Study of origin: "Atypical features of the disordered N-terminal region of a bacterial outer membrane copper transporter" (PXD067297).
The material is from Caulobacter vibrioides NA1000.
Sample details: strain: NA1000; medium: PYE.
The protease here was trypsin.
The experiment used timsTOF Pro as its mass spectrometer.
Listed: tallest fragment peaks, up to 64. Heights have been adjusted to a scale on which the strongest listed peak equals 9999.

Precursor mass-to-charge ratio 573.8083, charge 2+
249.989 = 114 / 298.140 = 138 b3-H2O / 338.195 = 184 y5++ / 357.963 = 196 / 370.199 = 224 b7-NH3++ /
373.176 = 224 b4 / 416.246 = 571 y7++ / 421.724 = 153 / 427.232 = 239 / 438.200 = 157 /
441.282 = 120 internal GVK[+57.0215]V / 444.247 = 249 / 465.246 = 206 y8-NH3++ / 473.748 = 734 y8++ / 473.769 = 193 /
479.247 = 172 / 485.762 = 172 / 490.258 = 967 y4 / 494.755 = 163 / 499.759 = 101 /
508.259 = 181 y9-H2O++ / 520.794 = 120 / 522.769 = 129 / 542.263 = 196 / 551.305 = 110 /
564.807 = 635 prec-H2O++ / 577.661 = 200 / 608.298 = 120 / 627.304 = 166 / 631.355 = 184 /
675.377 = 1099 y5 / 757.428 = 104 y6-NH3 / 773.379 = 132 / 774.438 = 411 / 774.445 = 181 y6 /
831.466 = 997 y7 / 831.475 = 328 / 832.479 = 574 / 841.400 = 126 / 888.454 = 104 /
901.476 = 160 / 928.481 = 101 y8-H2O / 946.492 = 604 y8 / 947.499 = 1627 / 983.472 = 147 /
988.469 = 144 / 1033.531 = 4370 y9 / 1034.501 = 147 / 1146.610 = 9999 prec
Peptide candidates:
1. ISDGVK[+57.0215]VSER - 0.90
Mods: carbamidomethylation on K6
Elemental formula: C47H83N15O18
Monoisotopic mass: 1145.6041 Da
Precursor mass error: -1.7 ppm
Matched intensity: 75%
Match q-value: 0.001
Neutral mass: 1145.602 Da